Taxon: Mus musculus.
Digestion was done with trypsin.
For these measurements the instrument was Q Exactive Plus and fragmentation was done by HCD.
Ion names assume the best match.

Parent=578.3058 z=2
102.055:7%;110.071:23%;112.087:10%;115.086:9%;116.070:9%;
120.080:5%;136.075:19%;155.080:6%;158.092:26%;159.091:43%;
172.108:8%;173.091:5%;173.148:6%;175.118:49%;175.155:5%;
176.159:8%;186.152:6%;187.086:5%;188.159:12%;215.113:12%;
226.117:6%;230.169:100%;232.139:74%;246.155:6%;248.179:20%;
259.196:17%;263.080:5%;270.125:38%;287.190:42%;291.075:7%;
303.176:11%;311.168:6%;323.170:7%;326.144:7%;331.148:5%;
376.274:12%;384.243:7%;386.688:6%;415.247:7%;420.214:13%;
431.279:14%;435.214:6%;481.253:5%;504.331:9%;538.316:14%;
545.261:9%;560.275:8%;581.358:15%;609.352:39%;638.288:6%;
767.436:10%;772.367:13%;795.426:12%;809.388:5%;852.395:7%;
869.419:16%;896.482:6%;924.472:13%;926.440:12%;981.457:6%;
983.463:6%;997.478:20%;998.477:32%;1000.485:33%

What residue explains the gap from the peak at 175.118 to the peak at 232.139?
Spacing 57.021 -> glycine (G), residue mass 57.021.

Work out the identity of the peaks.
102.055 = immonium E, 112.087 = immonium R-NH3, 155.080 = PG internal, 158.092 = y1-NH3, 159.091 = immonium W, 175.118 = y1, 215.113 = y2-NH3, 226.117 = PGA internal, 230.169 = whole tag, 232.139 = y2, 259.196 = a1, 287.190 = b1, 323.170 = PPGA internal, 384.243 = b2, 386.688 = y7 2+, 435.214 = y8 2+, 538.316 = b4, 581.358 = a5, 609.352 = b5, 638.288 = PPGAWE internal, 767.436 = a6, 772.367 = y7, 795.426 = b6, 852.395 = y8-NH3, 869.419 = y8, 896.482 = a7, 924.472 = b7

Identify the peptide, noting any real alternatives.
[+229.1629]-GPPGAWEGR
ID confidence: 0.99
Also possible: none found